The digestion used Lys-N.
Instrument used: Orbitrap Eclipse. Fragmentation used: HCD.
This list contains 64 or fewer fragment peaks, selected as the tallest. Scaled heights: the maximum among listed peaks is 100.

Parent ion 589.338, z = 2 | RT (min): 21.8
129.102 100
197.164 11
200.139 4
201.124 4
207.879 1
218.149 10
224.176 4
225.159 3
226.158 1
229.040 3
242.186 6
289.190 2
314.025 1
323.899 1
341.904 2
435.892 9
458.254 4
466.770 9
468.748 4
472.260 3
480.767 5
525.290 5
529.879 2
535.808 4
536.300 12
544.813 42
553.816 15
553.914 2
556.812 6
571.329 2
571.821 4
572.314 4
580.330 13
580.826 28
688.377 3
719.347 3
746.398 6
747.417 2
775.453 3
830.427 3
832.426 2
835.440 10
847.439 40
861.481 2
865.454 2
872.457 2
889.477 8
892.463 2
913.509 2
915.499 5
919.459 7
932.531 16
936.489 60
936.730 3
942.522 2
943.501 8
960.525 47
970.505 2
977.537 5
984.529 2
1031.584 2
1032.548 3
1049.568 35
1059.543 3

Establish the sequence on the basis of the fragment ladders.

At charge 2+, a precursor m/z of 589.338 gives a neutral mass of 1176.661 Da.

y ladder, read from the C-terminal end, beginning with water plus a proton (19.018):
y2 218.149: +199.131 = a gap consistent with A + K
y3 289.190: +71.041 = A
y? 688.377: +399.187 = a gap, not read here
y? 835.440: +147.063 = F
y? 936.489: +101.049 = T
y? 1049.568: +113.079 = L/I
From the last y ion up to MH+: 128.10 = K

b series | from N-terminus | start H+ (1.007):
b2 242.186: +241.179 = a gap consistent with K + L/I
b? 775.453: +533.267 = a gap, not read here
b? 960.525: +185.072 = a gap consistent with A + N, or G + Q
Remaining mass between the last b ion and MH+ - H2O: 199.13 = a gap consistent with A + K

Joining the ladders at b 775.453 and y 688.377: 285.15 = a gap consistent with E + R, or V + W
Joining the ladders at b 775.453 and y 289.190: 114.03 = N

What the steps support is KLTF{285.15}NA{199.131}; they leave the rest open. L = Leu or Ile.

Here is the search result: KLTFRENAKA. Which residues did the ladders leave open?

285.15 = RE (calculated 285.144)
199.131 = KA (calculated 199.132)
The peptide's calculated mass is 1176.662 Da.

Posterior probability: 99%
Interpreted peaks:
- y2-H2O, 200.139
- y2-NH3, 201.124
- y2, 218.149
- b2-H2O, 224.176
- b2-NH3, 225.159
- b2, 242.186
- y3, 289.190
- y8^2, 468.748
- b8^2, 480.767
- y9^2, 525.290
- b9-H2O^2, 535.808
- b9-NH3^2, 536.300
- b9^2, 544.813
- precursor-H2O^2, 580.330
- precursor-NH3^2, 580.826
- y6, 688.377
- b6, 775.453
- y7, 835.440
- b7-NH3, 872.457
- y8-NH3, 919.459
- a8, 932.531
- y8, 936.489
- b8-H2O, 942.522
- b8-NH3, 943.501
- b8, 960.525
- y9-NH3, 1032.548
- y9, 1049.568